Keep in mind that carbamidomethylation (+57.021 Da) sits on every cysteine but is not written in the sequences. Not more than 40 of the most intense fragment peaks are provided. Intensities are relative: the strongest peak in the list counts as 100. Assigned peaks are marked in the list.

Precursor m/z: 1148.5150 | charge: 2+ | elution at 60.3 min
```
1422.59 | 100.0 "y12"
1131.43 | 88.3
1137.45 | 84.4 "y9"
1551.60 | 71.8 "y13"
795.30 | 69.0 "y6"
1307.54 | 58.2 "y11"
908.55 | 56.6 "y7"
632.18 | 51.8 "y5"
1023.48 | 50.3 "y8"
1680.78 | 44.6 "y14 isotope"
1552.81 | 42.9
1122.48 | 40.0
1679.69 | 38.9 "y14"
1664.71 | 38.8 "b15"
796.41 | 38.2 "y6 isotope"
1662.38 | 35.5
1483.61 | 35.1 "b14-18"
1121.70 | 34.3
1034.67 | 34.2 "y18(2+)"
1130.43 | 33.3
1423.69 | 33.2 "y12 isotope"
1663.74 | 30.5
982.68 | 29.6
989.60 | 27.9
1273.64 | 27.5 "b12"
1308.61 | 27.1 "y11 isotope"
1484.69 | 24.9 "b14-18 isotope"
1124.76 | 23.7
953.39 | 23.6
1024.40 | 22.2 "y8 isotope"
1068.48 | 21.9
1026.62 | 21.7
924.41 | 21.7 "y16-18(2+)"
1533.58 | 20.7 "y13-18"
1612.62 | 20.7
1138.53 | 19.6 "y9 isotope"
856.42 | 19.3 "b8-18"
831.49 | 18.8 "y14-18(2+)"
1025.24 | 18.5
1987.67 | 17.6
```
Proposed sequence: EVSDSVQEDGLNDLYNNQEK
Est. probability: 99%
Modifications: none
Bonds covered: 10 of 19
Protein: Lipoprotein, putative (BB_K01, O50805)
Organism: Borreliella burgdorferi
Order taken from the database: E1-V2, S3-V6, G10-L11, N16-K20

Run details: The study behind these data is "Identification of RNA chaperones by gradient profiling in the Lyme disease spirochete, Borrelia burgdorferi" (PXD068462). Taxonomy: Borreliella burgdorferi. The sample: run type: fraction series; strain: B31-5A4; material: cell lysate; medium: BSK-II medium; extract: glycerol gradient 10-40% fraction; fraction: fraction 3. Digest: trypsin. Instrument used: LTQ Orbitrap Velos. Fragmentation used: CID. Fragment masses are of low resolution, good to about 0.5 m/z.